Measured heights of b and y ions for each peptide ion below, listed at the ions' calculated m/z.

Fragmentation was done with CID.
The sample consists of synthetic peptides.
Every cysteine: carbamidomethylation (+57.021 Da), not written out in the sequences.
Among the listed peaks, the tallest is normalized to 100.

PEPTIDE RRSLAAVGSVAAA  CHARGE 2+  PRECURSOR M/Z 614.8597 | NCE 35
232.129 / 2 [y3]
313.210 / 3 [b2]
328.204 / 3 [b6^2]
331.198 / 2 [y4]
377.738 / 5 [b7^2]
400.242 / 2 [b3]
406.248 / 5 [b8^2]
418.230 / 2 [y5]
449.764 / 23 [b9^2]
475.251 / 2 [y6]
499.299 / 26 [b10^2]
513.326 / 6 [b4]
534.817 / 91 [b11^2]
536.809 / 3 [y12^2]
570.336 / 100 [b12^2]
574.320 / 4 [y7]
584.363 / 9 [b5]
655.400 / 3 [b6]
716.394 / 3 [y9]
754.468 / 3 [b7]
811.490 / 2 [b8]
829.478 / 3 [y10]
916.510 / 2 [y11]
997.590 / 3 [b10]
1068.627 / 2 [b11]
1072.611 / 2 [y12]

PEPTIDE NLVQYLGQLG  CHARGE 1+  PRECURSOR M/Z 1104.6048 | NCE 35
487.287 / 2 [y5]
618.325 / 6 [b5]
650.351 / 5 [y6]
731.409 / 14 [b6]
778.409 / 6 [y7]
788.430 / 6 [b7]
877.478 / 3 [y8]
916.489 / 34 [b8]
1029.573 / 100 [b9]

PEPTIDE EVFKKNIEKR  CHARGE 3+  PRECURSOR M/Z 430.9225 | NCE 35
175.119 / 22 [y1]
229.118 / 7 [b2]
273.174 / 4 [y4^2]
303.214 / 32 [y2]
330.195 / 18 [y5^2]
373.713 / 1 [b6^2]
394.243 / 21 [y6^2]
432.257 / 3 [y3]
458.290 / 22 [y7^2]
494.777 / 4 [b8^2]
531.825 / 100 [y8^2]
545.341 / 7 [y4]
558.824 / 19 [b9^2]
581.359 / 3 [y9^2]
632.377 / 1 [b5]
659.383 / 3 [y5]
787.478 / 3 [y6]

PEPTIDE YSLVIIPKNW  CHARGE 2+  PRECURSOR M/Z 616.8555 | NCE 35
205.097 / 15 [y1]
251.103 / 4 [b2]
319.140 / 4 [y2]
364.187 / 14 [b3]
435.266 / 23 [y7^2]
447.235 / 3 [y3]
457.789 / 9 [b8^2]
463.255 / 37 [b4]
491.808 / 5 [y8^2]
514.811 / 13 [b9^2]
544.288 / 100 [y4]
576.339 / 35 [b5]
657.372 / 57 [y5]
689.423 / 46 [b6]
770.456 / 78 [y6]
786.476 / 2 [b7]
869.524 / 19 [y7]
914.571 / 7 [b8]
982.608 / 6 [y8]
1028.614 / 25 [b9]

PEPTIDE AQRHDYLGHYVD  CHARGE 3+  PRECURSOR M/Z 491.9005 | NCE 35
233.113 / 14 [y2]
247.135 / 5 [b4^2]
304.649 / 26 [b5^2]
356.204 / 4 [b3]
386.180 / 19 [b6^2]
396.177 / 4 [y3]
433.706 / 5 [y7^2]
442.722 / 11 [b7^2]
471.233 / 14 [b8^2]
539.763 / 100 [b9^2]
559.749 / 2 [y9^2]
590.257 / 10 [y5]
608.290 / 9 [b5]
621.294 / 73 [b10^2]
637.799 / 9 [y10^2]
670.828 / 25 [b11^2]
703.341 / 10 [y6]
771.353 / 1 [b6]
866.404 / 7 [y7]
884.437 / 1 [b7]
941.459 / 2 [b8]
981.431 / 1 [y8]

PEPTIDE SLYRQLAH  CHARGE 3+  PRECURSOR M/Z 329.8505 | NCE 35
156.077 / 1 [y1]
201.123 / 12 [b2]
312.682 / 2 [y5^2]
394.214 / 100 [y6^2]
450.756 / 4 [y7^2]

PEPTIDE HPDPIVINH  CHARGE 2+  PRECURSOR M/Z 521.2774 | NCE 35
156.077 / 31 [y1]
224.103 / 1 [b4^2]
235.119 / 91 [b2]
270.120 / 23 [y2]
280.645 / 1 [b5^2]
346.708 / 19 [y6^2]
350.146 / 26 [b3]
383.204 / 23 [y3]
386.721 / 6 [b7^2]
404.222 / 3 [y7^2]
443.743 / 8 [b8^2]
447.199 / 3 [b4]
452.748 / 92 [y8^2]
482.272 / 18 [y4]
560.283 / 5 [b5]
595.356 / 3 [y5]
659.351 / 16 [b6]
692.409 / 100 [y6]
772.435 / 24 [b7]
807.436 / 54 [y7]
886.478 / 57 [b8]
904.489 / 39 [y8]

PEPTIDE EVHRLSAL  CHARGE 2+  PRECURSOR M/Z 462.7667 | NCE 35
203.139 / 17 [y2]
348.711 / 100 [y6^2]
361.701 / 17 [b6^2]
366.177 / 17 [b3]
397.219 / 42 [b7^2]
398.245 / 33 [y7^2]
403.255 / 8 [y4]
559.356 / 33 [y5]
696.415 / 25 [y6]
722.394 / 8 [b6]

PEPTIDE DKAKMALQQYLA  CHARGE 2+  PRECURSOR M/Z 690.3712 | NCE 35
203.139 / 1 [y2]
244.129 / 4 [b2]
315.166 / 3 [b3]
366.202 / 3 [y3]
443.261 / 4 [b4]
494.261 / 5 [y4]
507.774 / 5 [b9^2]
533.292 / 5 [y9^2]
568.810 / 3 [y10^2]
574.302 / 10 [b5]
589.305 / 30 [b10^2]
622.320 / 12 [y5]
632.858 / 24 [y11^2]
645.339 / 100 [b6]
735.404 / 5 [y6]
758.423 / 24 [b7]
806.441 / 3 [y7]
886.482 / 16 [b8]
937.481 / 3 [y8]
1014.540 / 11 [b9]
1065.576 / 3 [y9]
1136.613 / 9 [y10]
1177.603 / 7 [b10]

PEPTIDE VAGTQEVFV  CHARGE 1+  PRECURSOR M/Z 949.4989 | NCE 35
329.182 / 2 [b4]
457.241 / 8 [b5]
493.266 / 1 [y4]
586.283 / 30 [b6]
621.324 / 3 [y5]
685.352 / 100 [b7]
722.372 / 1 [y6]
779.393 / 5 [y7]
832.420 / 97 [b8]
850.430 / 30 [y8]

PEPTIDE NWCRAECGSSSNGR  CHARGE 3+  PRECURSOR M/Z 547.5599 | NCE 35
301.130 / 10 [b2]
346.183 / 4 [y3]
409.174 / 9 [b6^2]
412.669 / 13 [y8^2]
433.215 / 12 [y4]
461.160 / 3 [b3]
477.191 / 2 [y9^2]
489.189 / 11 [b7^2]
512.709 / 5 [y10^2]
517.700 / 9 [b8^2]
520.247 / 20 [y5]
561.216 / 8 [b9^2]
590.760 / 6 [y11^2]
604.732 / 3 [b10^2]
607.279 / 8 [y6]
617.261 / 2 [b4]
648.248 / 1 [b11^2]
664.301 / 18 [y7]
670.775 / 100 [y12^2]
688.298 / 3 [b5]
705.270 / 2 [b12^2]
763.815 / 3 [y13^2]
817.341 / 7 [b6]
824.332 / 8 [y8]

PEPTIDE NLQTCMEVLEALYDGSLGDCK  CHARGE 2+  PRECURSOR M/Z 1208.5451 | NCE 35
356.193 / 2 [b3]
422.170 / 6 [y3]
457.241 / 5 [b4]
479.192 / 15 [y4]
592.276 / 12 [y5]
599.774 / 2 [y11^2]
617.271 / 3 [b5]
679.308 / 6 [y6]
736.329 / 37 [y7]
748.312 / 6 [b6]
770.372 / 3 [y14^2]
834.893 / 4 [y15^2]
851.356 / 52 [y8]
877.354 / 6 [b7]
900.413 / 4 [y16^2]
976.423 / 18 [b8]
980.428 / 6 [y17^2]
1014.420 / 100 [y9]
1030.952 / 6 [y18^2]
1089.507 / 15 [b9]
1094.982 / 16 [y19^2]
1127.504 / 54 [y10]
1151.524 / 16 [y20^2]
1198.541 / 42 [y11]
1218.549 / 7 [b10]
1289.586 / 31 [b11]
1327.583 / 58 [y12]
1402.671 / 34 [b12]
1440.667 / 57 [y13]
1539.736 / 19 [y14]
1565.734 / 13 [b13]
1668.779 / 12 [y15]
1680.761 / 11 [b14]
1737.782 / 2 [b15]
1799.819 / 7 [y16]
1824.814 / 4 [b16]
1937.898 / 3 [b17]
1959.850 / 3 [y17]
1994.920 / 3 [b18]